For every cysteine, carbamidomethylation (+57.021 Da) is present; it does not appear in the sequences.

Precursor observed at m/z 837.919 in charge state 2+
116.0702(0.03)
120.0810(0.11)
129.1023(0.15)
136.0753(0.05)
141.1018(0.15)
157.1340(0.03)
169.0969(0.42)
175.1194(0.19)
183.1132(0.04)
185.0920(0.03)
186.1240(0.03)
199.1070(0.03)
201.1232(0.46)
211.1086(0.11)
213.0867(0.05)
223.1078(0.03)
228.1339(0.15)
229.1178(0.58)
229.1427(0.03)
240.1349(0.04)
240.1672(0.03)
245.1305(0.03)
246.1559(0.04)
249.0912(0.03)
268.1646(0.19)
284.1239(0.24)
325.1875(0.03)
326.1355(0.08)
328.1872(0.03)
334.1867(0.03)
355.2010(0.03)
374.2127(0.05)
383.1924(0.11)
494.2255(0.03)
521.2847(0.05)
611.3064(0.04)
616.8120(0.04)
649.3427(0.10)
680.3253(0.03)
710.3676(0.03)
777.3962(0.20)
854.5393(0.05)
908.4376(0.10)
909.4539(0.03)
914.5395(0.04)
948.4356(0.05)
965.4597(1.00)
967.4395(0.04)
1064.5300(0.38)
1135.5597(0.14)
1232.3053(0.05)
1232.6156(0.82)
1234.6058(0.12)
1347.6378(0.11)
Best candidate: VT[Formyl]VDPAVGMQQFQAR
Match confidence: 65%
Also possible: [Formyl]-VTVDPAVGMQQFQAR (prob. 20%)
Source protein: Succinate--CoA ligase [ADP-forming] subunit beta (sucC, A0A1I7NRW1)
Location: 146-160
Peaks accounted for, assuming the first:
116.0702(0.03) <?>
120.0810(0.11) <immonium F>
129.1023(0.15) <?>
136.0753(0.05) <?>
141.1018(0.15) <int PA-CO>
157.1340(0.03) <?>
169.0969(0.42) <int PA>
175.1194(0.19) <y1>
183.1132(0.04) <?>
185.0920(0.03) <int DP-CO>
186.1240(0.03) <?>
199.1070(0.03) <?>
201.1232(0.46) <a2>
211.1086(0.11) <b2-H2O>
213.0867(0.05) <int DP>
223.1078(0.03) <?>
228.1339(0.15) <int AVG>
229.1178(0.58) <b2>
229.1427(0.03) <?>
240.1349(0.04) <?>
240.1672(0.03) <?>
245.1305(0.03) <?>
246.1559(0.04) <y2>
249.0912(0.03) <?>
268.1646(0.19) <int PAV>
284.1239(0.24) <int DPA>
325.1875(0.03) <int PAVG>
326.1355(0.08) <?>
328.1872(0.03) <b3>
334.1867(0.03) <?>
355.2010(0.03) <?>
374.2127(0.05) <y3>
383.1924(0.11) <int VDPA>
494.2255(0.03) <?>
521.2847(0.05) <y4>
611.3064(0.04) <b6>
616.8120(0.04) <y11++>
649.3427(0.10) <y5>
680.3253(0.03) <?>
710.3676(0.03) <b7>
777.3962(0.20) <y6>
854.5393(0.05) <?>
908.4376(0.10) <y7>
909.4539(0.03) <?>
914.5395(0.04) <?>
948.4356(0.05) <y8-NH3>
965.4597(1.00) <y8>
967.4395(0.04) <?>
1064.5300(0.38) <y9>
1135.5597(0.14) <y10>
1232.3053(0.05) <?>
1232.6156(0.82) <y11>
1234.6058(0.12) <?>
1347.6378(0.11) <y12>

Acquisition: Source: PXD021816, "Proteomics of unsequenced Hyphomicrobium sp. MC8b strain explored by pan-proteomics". Sample organism: Hyphomicrobium sp. MC8b. Sample conditions: strain: MC8b; material: cells; medium: mineral minimal medium; time: exponential phase; genome: PRJEB40967. Proteins were digested with trypsin. Measured on Q Exactive HF.